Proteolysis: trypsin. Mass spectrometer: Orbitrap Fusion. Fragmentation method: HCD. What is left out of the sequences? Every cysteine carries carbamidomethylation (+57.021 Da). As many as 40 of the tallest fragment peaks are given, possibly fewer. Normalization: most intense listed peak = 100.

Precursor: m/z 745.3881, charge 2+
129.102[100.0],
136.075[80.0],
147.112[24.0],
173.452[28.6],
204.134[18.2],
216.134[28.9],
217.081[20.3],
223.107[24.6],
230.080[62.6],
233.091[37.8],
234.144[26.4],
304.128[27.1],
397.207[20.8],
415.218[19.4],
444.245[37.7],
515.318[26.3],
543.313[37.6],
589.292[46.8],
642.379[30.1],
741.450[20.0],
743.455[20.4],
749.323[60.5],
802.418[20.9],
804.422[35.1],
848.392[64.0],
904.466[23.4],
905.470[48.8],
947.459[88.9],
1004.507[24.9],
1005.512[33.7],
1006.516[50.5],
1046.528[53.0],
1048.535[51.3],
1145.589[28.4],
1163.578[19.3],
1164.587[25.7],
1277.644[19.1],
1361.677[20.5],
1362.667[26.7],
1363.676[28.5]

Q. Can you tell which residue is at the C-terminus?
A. K (lysine).

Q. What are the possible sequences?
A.
#1 KSEVVVVCGPSGSGK (firm, 99%)

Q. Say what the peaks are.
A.
129.102,y1-H2O
147.112,y1
204.134,y2
216.134,b2
415.218,internal SEVV
444.245,b4
515.318,a5
543.313,b5
589.292,y7
642.379,b6
741.450,b7
749.323,y8
848.392,y9
947.459,y10
1046.528,y11
1145.589,y12
1361.677,y14

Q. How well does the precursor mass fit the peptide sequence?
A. The calculated m/z is 745.3876, so the error is +0.7 ppm.

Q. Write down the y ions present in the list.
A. y1, y2, y7, y8, y9, y10, y11, y12 and y14.